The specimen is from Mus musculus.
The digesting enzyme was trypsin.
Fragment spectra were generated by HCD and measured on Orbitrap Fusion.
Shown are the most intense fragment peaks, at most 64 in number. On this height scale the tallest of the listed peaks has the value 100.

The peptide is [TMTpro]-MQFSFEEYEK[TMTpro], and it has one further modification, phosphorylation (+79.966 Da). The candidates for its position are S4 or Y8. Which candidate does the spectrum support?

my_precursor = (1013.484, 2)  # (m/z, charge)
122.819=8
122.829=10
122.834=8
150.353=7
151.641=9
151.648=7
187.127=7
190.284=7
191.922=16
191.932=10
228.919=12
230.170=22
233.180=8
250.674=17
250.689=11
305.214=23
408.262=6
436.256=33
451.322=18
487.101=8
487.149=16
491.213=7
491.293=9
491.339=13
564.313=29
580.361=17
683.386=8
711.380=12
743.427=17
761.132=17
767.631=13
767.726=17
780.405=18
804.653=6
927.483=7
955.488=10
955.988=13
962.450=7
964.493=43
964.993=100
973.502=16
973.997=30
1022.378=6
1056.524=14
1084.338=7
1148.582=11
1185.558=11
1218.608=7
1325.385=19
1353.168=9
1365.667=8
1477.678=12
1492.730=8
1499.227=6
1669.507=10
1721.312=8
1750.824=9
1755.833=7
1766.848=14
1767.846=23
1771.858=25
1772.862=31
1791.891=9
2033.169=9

The modification lies on S4, hence [TMTpro]-MQFS[Phospho]FEEYEK[TMTpro]. S4, not Y8, is consistent with y3 at 743.427 and y6 at 1148.582.

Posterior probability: 99%
Explained peaks: 451.322 [y1]; 580.361 [y2]; 743.427 [y3]; 1148.582 [y6]; 436.256 [b1]; 564.313 [b2]; 711.380 [b3]; 1492.730 [y9-H3PO4]; 780.405 [b4-H3PO4]; 1056.524 [b6-H3PO4]; 1185.558 [b7-H3PO4]; 1477.678 [b9-H3PO4]; 408.262 [a1]; 683.386 [a3]; 964.493 [prec-H3PO4^2]; 305.214 [whole tag]